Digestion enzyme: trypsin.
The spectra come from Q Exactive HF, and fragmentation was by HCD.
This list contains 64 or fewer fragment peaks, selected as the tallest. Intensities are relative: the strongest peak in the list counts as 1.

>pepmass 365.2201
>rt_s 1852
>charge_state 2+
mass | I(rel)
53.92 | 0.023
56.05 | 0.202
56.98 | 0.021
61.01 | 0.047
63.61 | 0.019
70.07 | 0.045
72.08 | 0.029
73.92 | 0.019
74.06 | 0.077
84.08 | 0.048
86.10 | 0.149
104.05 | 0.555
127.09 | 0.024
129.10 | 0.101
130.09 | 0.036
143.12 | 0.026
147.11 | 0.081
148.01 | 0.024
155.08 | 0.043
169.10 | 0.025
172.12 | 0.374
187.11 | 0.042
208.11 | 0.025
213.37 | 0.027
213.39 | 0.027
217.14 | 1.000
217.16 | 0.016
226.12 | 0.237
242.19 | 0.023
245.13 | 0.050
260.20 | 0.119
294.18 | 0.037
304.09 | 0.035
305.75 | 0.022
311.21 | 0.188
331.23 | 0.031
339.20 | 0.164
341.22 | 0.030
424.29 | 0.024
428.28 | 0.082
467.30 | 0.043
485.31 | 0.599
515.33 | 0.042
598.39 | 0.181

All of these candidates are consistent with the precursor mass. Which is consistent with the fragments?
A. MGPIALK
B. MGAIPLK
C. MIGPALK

C, i.e. MIGPALK.

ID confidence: very strong
Assignments:
a2	217.14
y5	485.31
M immonium	104.05
int GPA	226.12
y6	598.39
int IGPA	339.20
L/I immonium	86.10
y2	260.20
y1-H2O	129.10
y4	428.28
y1	147.11
b2	245.13
K-NH3 immonium	84.08
P immonium	70.07
int GP	155.08
y1-NH3	130.09
y3	331.23
int PA	169.10
int GP-CO	127.09
y2-H2O	242.19